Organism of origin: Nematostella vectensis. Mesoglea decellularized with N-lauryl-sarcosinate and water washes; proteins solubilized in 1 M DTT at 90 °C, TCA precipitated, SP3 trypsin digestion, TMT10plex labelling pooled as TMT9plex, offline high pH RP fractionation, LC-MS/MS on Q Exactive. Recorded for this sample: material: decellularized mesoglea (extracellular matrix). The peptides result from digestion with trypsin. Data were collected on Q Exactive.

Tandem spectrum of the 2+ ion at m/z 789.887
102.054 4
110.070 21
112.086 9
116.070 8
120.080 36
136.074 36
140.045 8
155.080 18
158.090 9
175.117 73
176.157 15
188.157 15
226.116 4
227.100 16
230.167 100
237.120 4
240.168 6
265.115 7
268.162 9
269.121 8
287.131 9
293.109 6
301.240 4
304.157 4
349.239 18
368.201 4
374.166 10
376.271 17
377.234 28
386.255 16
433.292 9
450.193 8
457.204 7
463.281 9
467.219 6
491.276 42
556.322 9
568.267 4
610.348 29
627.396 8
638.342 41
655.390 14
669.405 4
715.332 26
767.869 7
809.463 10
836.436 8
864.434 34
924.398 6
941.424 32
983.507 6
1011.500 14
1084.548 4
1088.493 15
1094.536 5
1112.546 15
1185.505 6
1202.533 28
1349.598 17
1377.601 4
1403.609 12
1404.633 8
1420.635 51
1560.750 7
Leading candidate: [TMT6plex]-FNFPEFTYER
Reliability: 99%
Mods: a TMT 6/10/11-plex tag on the N-terminus
Molecular formula: C73[13C]4H104N15[15N]O20
Theoretical neutral mass: 1577.7717 Da
Share of listed intensity explained: 69%
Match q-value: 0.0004
Peak annotations: 175.117: y1, 304.157: y2, 467.219: y3, 568.267: y4, 715.332: y5, 941.424: y7, 1088.493: y8, 1202.533: y9, 377.234: b1, 491.276: b2, 638.342: b3, 864.434: b5, 1011.500: b6, 1112.546: b7, 158.090: y1-NH3, 287.131: y2-NH3, 450.193: y3-NH3, 924.398: y7-NH3, 1185.505: y9-NH3, 1094.536: b7-H2O, 349.239: a1, 463.281: a2, 610.348: a3, 836.436: a5, 983.507: a6, 1084.548: a7, 227.100: internal PE, 237.120: internal TY-CO, 265.115: internal TY, 293.109: internal YE, 374.166: internal FPE, 102.054: imm E, 112.086: imm R-NH3, 120.080: imm F, 136.074: imm Y, 230.167: tag ion